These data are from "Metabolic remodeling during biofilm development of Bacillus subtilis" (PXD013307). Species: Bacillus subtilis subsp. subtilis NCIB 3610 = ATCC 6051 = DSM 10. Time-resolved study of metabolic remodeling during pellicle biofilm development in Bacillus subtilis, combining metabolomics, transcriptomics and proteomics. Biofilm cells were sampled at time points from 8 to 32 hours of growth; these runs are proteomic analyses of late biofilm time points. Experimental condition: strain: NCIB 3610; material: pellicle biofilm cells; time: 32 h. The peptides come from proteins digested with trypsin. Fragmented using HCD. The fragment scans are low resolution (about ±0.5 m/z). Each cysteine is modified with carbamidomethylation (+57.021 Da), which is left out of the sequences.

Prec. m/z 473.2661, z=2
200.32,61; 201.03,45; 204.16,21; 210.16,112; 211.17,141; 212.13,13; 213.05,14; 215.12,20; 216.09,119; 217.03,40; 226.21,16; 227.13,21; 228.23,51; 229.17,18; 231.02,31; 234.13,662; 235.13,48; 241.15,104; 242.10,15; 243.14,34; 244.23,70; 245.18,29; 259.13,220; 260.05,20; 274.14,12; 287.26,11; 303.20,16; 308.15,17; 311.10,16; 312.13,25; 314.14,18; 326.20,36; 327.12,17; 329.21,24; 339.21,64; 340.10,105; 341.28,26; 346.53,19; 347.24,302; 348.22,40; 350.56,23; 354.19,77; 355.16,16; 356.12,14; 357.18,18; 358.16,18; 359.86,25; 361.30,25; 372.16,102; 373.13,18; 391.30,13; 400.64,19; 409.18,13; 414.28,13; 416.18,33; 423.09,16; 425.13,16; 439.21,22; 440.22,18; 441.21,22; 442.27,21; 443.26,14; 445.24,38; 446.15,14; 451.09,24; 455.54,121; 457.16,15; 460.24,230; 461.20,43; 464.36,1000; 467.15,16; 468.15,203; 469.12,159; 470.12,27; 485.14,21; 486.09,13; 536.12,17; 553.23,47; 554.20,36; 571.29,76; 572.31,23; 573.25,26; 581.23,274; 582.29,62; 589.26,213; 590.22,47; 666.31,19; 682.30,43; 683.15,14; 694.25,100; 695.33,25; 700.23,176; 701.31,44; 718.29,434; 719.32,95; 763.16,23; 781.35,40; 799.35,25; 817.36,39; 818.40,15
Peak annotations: 210.16 = b2-18, 211.17 = b2-17, 216.09 = y2-18, 234.13 = y2, 340.10 = b3-17, 347.24 = y3, 460.24 = y4, 461.20 = y4 iso1, 464.36 = p-18^2, 468.15 = b4-18, 581.23 = b5-18, 589.26 = y5, 590.22 = y5 iso1, 694.25 = b6-18, 700.23 = y6-18, 718.29 = y6, 719.32 = y6 iso1, 781.35 = b7-18, 817.36 = y7, 818.40 = y7 iso1
Proposed sequence: QVEELLSK (prob. 0.99)
PTMs: none
Chemical formula: C41H72N10O15
Calculated monoisotopic mass: 944.5179 Da
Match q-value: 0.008
From protein: Uncharacterized protein YjcH (yjcH, O31630)
Precursor neutral mass: 944.518 Da
Stretches of unproven order: S7-K8